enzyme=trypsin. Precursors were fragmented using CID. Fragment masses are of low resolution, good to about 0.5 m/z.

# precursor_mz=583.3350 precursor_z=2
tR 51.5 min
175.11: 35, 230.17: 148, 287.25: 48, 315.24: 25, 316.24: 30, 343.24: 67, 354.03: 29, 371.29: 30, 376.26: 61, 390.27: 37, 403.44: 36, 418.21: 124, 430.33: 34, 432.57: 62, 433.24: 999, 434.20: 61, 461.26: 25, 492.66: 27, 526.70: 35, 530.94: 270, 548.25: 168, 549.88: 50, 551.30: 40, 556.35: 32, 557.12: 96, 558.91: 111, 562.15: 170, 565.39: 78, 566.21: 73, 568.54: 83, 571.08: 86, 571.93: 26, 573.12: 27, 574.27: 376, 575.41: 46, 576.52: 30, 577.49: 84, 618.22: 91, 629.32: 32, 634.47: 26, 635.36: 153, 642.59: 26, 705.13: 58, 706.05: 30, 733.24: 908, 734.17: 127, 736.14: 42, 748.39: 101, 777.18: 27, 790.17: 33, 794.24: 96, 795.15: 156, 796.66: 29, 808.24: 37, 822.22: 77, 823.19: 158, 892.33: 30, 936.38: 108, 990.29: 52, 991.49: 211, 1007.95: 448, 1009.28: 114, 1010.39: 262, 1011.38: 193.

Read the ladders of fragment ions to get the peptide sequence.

Precursor m/z = 583.3350, charge = 2+, neutral mass = 1164.655 Da.

Take water plus a proton (19.018) as the start and read the y series from the C-terminus:
y1 376.26: +357.24 = K(+229.16)
y2 433.24: +56.98 = G
y3 548.25: +115.01 = D
y4 635.36: +87.11 = S
y5 748.39: +113.03 = L/I
Gap from the last y ion to MH+: 417.27 = possibly G + M, or S + T, after taking off the terminal +229.16 (order not shown)

b-ion ladder, read starting at the N-terminus, from a single proton (1.007):
b1 287.25: +286.24 = G with the terminal +229.16
b2 418.21: +130.96 = M
b4 618.22: +200.01 = possibly A + E, or L/I + S, or T + V (order not shown)
b5 733.24: +115.02 = D
MH+ less water exceeds the last b ion by 414.41, corresponding to possibly G + K(+229.16) (order not shown)

Assigned peptide [+229.1629]-GMLSDGK[+229.1629], theoretical mass 1164.658 Da. The ladders do not distinguish L from I.

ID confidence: confident
Annotation:
b1 287.25
y1 376.26
a2 390.27
b2 418.21
y2 433.24
y2 M+1 434.20
y3 548.25
precursor-H2O++ 574.27
b4 618.22
y4 635.36
b5 733.24
b5 M+1 734.17
y5 748.39